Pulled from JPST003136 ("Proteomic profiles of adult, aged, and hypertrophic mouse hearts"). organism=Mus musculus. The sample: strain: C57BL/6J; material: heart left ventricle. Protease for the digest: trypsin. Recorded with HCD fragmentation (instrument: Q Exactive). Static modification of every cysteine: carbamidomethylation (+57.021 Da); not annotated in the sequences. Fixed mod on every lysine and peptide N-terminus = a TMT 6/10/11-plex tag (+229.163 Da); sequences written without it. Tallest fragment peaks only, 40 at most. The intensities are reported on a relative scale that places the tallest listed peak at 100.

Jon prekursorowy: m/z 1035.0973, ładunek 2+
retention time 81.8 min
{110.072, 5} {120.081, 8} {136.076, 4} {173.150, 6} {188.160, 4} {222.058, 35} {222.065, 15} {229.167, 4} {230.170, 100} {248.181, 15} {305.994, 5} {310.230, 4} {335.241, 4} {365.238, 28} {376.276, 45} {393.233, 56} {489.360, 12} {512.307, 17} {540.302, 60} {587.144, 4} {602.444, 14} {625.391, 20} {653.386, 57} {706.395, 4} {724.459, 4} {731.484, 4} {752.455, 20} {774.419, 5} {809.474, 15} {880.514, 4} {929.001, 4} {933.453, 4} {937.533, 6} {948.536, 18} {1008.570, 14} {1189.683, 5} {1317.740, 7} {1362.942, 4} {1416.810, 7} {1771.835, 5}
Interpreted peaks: 376.276 [y1]; 489.360 [y2]; 602.444 [y3]; 731.484 [y4]; 948.536 [y6]; 1189.683 [y9]; 1317.740 [y11]; 1416.810 [y12]; 393.233 [b1]; 540.302 [b2]; 653.386 [b3]; 752.455 [b4]; 809.474 [b5]; 880.514 [b6]; 937.533 [b7]; 1008.570 [b8]; 365.238 [a1]; 512.307 [a2]; 625.391 [a3]; 724.459 [a4]; 120.081 [imm. F]; 136.076 [imm. Y]; 230.170 [whole tag]
Likeliest peptide: YFLVGAGAIGCELLK
Match probability: 99%
Calculated mass: 2068.1797 Da | Precursor error: +0.2 ppm | Intensity explained: 81% | Backbone bonds with an ion: 13 of 14 | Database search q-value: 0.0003 | Order not shown by the fragments: G10-C11